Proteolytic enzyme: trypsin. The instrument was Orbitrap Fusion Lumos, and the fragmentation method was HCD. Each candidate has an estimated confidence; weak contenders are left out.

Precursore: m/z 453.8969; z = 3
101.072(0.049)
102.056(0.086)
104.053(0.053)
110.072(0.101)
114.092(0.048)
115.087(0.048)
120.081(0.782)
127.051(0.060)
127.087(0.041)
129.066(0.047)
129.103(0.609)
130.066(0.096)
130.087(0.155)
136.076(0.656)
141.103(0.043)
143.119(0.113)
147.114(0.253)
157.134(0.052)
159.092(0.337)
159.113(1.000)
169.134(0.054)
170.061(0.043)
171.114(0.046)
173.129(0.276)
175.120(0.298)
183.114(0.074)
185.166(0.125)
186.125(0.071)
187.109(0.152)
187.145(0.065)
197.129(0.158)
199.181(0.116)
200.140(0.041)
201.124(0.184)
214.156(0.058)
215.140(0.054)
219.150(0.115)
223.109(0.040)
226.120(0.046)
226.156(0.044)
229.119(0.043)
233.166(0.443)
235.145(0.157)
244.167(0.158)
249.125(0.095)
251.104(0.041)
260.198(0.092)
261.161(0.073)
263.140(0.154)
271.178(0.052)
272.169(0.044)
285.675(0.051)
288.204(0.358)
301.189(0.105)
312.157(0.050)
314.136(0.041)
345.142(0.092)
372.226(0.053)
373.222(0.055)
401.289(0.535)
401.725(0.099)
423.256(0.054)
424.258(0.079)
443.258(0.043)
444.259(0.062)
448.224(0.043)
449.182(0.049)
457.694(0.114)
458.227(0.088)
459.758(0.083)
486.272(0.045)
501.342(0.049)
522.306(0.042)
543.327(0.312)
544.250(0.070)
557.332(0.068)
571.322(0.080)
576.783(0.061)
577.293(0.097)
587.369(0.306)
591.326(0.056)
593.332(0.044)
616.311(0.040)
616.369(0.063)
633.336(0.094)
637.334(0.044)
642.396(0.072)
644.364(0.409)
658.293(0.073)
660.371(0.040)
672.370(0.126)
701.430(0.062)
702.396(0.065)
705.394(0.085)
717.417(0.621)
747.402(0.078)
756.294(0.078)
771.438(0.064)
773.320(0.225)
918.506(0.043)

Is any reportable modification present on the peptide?
None to report.

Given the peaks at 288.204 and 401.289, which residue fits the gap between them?
A residue mass of 113.084, that of leucine or isoleucine (L/I), matches the observed gap of 113.085.

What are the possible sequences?
GTRDNNDWLIR - 0.99

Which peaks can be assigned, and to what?
y1 at 175.120, y2 at 288.204, y3 at 401.289, y4 at 587.369, y5 at 702.396, b5 at 544.250, b6 at 658.293, b7 at 773.320, y2-17 at 271.178, y4-17^2 at 285.675, b7-17 at 756.294, parent-17^3 at 448.224, imm. W at 159.092

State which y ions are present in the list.
y1, y2, y3, y4 and y5.

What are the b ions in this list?
b5, b6 and b7.

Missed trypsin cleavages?
Cleavage did not occur after R3; the total is 1.

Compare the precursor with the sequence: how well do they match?
-0.2 ppm, based on a calculated m/z of 453.8970.